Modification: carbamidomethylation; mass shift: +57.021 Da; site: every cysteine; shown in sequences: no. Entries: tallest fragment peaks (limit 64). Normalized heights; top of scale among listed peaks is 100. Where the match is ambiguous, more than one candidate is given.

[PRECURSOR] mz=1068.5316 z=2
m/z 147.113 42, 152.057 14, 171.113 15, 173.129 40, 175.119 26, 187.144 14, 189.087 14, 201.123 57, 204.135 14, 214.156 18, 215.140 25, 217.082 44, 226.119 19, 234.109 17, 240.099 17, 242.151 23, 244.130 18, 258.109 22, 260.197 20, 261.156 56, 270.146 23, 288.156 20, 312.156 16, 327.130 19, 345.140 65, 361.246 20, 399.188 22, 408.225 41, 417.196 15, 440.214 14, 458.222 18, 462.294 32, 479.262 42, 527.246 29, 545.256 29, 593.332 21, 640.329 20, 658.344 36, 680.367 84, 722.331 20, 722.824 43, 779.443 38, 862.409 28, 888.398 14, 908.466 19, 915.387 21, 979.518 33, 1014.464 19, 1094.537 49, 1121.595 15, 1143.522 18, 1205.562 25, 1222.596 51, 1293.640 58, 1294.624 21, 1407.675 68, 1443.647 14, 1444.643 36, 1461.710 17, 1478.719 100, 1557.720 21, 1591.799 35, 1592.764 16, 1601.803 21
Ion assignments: y(1) +K at 147.113, y(2) +L at 260.197, y(3) +T at 361.246, y(4) +T at 462.294, y(5) +M at 593.332, y(6) +S at 680.367, y(7) +V at 779.443, y(8) +E at 908.466, y(9) +A at 979.518, y(10) +D at 1094.537, y(11) +Q at 1222.596, y(12) +A at 1293.640, y(13) +N at 1407.675, y(14) +A at 1478.719, y(15) +L at 1591.799, b(2) +SL at 201.123, b(3) +S at 288.156, b(4) +E at 417.196, b(5) +Q at 545.256, b(6) +L at 658.344, y(11)-NH3 at 1205.562, y(14)-NH3 at 1461.710, b(3)-H2O at 270.146, b(4)-H2O at 399.188, b(5)-H2O at 527.246, b(6)-H2O at 640.329, a(2) at 173.129, internal SE-CO at 189.087, internal QL-CO at 214.156, internal SE at 217.082, internal EQ-H2O at 240.099, internal QL at 242.151, internal EQ at 258.109, internal SEQ-H2O at 327.130, internal SEQ at 345.140, internal LSEQ at 458.222
Peptide candidates:
  SLSEQLANAQDAEVSMTTLK (confidence 0.99)
Molecular formula: C88H150N24O35S
Calculated mass: 2135.0416 Da
Matched intensity: 66%
Source protein: Dynein regulatory complex subunit 4 (CELE_Y18D10A.11, Q9XW20)
Position in protein: 121-140
Neutral mass: 2135.049 Da
Residues the ladder does not order: S1-L2
Likely interfering peptide: ITGDFEDHVQSVDIVAFNK (2+), giving b(2) at 215.140, y(2) at 261.156, y(3) at 408.225, y(4) at 479.262, b(8) at 915.387, b(13) at 1443.647

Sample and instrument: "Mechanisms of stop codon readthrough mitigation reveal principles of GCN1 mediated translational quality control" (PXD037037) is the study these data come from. Organisms in this study: Caenorhabditis elegans and Homo sapiens. Cleavage enzyme: trypsin. These are HCD spectra acquired on Q Exactive HF.